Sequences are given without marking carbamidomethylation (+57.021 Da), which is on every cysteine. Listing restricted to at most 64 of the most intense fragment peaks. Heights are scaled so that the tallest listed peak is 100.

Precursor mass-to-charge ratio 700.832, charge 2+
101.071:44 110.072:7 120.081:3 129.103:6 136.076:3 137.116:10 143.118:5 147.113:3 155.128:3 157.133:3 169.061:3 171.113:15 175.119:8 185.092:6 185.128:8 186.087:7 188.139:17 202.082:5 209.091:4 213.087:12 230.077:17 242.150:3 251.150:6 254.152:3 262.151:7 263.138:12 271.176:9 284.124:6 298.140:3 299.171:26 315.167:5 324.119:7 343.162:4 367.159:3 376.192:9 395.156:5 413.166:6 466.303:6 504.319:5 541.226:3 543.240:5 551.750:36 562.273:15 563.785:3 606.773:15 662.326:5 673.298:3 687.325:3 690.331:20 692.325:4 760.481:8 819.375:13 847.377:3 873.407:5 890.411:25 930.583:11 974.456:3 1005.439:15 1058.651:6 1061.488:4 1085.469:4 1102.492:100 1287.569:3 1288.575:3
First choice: LGQPDAEQWNSR 99%
Modifications: none; Matched intensity: 68%; Protein match: HLA class II histocompatibility antigen, DO beta chain (HLA-DOB, P13765); Protein positions: 79-90; Observed mass: 1399.649 Da; Order taken from the database: none
Annotation:
Imm-Q	101.07
a2+	143.12
b2+	171.11
y1+	175.12
internal PD-CO	185.09
internal GQ	186.09
internal NS	202.08
internal PD	213.09
y2+	262.15
a3+	271.18
internal PDA	284.12
b3+	299.17
y3+	376.19
internal PDAE	413.17
internal PDAEQ	541.23
y9-NH3++	543.24
y9++	551.75
y4+	562.27
y10-H2O++	606.77
y5+	690.33
precursor-NH3++	692.33
y6+	819.38
y7+	890.41
y8+	1005.44
y9-NH3+	1085.47
y9+	1102.49
y11+	1287.57
y11+ M+1	1288.58

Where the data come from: The biological source of the sample is Homo sapiens. Conditions of this sample: material: formalin-fixed paraffin-embedded tumor tissue; clinical group: diffuse large B-cell lymphoma; mixed: patient tumor and super-SILAC cell line standard; extract: tryptic peptides, strong anion exchange fractionation. Protease: trypsin. The experiment used HCD for fragmentation.